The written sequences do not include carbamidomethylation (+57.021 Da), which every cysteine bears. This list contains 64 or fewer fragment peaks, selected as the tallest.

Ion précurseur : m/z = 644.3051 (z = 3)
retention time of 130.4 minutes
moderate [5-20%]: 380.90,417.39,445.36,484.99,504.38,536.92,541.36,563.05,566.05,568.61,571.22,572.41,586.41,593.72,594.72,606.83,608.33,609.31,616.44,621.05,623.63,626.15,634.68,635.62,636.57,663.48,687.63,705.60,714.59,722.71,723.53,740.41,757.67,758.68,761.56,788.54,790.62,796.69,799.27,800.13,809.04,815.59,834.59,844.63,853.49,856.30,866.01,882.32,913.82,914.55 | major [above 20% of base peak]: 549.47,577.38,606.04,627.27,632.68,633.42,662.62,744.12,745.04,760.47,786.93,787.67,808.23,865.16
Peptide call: DSNQYLLESVQQSLER and a sodium ion in place of a proton (+21.982 Da), position not fixed by the fragments (probable)
Precursor neutral mass: 1929.893 Da
Peaks accounted for: y6(2+) 380.90; y3 417.39; b4 445.36; y4 504.38; b9(2+) 536.92; y9(2+) 549.47; b10-18(2+) 577.38; b10(2+) 586.41; y10(2+) 606.04; b5 608.33; y5 632.68; y11(2+) 662.62; b12(2+) 714.59; y12(2+) 744.12; y6 760.47; y6 M+1 761.56; y13(2+) 808.23; b7 834.59; y14(2+) 865.16

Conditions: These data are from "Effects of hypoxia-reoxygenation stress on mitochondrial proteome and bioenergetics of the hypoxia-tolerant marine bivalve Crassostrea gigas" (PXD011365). Organism(s): Magallana gigas. Digestion enzyme: trypsin. Fragment ions were generated by CID. Low-resolution MS/MS; allow 0.5 m/z on fragment masses.